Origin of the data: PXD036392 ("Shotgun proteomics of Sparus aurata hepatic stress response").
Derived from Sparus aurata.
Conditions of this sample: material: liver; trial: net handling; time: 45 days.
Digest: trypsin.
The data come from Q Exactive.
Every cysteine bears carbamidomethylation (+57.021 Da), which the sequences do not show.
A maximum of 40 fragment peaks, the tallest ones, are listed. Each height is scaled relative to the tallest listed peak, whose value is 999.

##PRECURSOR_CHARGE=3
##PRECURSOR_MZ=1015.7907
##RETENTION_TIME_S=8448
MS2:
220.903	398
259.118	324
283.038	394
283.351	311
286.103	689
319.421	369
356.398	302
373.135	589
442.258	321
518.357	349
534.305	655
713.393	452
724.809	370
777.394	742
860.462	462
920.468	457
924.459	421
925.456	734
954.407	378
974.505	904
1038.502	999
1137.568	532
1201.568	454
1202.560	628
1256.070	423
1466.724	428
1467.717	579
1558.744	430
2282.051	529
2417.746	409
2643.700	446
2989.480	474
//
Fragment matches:
- 534.305: y_4
- 777.394: y_6 +QD
- 924.459: y_7 +F
- 1038.502: y_8 +N
- 1201.568: y_9 +Y
- 713.393: y_6-CH4SO
- 860.462: y_7-CH4SO
- 974.505: y_8-CH4SO
- 1137.568: y_9-CH4SO
- 1466.724: y_12-CH4SO
- 286.103: b_3-H2O
- 373.135: b_4-H2O
- 1467.717: y_12-CH4SO 13C
Candidates:
1) STDSFDYANYHTISEIYNFQDM(ox)LVR, probability 0.60
Observed mass: 3044.350 Da